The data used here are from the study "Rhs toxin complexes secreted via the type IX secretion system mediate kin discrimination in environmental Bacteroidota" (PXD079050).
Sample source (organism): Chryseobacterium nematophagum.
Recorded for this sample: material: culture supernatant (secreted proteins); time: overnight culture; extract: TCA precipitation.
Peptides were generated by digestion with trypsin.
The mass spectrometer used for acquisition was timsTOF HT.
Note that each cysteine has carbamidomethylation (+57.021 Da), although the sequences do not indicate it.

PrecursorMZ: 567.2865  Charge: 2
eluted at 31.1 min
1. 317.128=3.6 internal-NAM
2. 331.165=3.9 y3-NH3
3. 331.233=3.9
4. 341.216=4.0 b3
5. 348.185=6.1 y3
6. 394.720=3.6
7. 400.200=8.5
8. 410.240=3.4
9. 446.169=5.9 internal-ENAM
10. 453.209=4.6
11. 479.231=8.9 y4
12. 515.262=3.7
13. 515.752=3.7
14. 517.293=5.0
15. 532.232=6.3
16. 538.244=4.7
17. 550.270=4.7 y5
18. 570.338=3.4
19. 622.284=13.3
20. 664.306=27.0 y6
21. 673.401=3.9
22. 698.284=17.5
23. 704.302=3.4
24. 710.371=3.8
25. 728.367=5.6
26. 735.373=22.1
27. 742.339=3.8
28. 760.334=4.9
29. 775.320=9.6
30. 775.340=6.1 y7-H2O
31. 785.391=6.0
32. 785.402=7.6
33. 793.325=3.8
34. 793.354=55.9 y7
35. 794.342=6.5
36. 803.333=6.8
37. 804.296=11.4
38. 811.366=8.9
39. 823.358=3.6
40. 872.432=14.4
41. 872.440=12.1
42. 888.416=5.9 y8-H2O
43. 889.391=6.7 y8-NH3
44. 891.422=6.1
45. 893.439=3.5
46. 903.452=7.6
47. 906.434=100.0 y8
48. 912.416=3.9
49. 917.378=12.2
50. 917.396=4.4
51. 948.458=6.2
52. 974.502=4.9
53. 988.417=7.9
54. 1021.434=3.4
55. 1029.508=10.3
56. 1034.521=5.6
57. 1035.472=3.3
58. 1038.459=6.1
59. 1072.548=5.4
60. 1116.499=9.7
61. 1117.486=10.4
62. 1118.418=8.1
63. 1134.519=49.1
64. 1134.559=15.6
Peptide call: NIIENAMNSK
ID confidence: secure, 99%
Mods: none; Theoretical neutral mass: 1132.5547 Da; Explained intensity: 37%; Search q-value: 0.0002; Residues the ladder does not order: N1-I2, N8-K10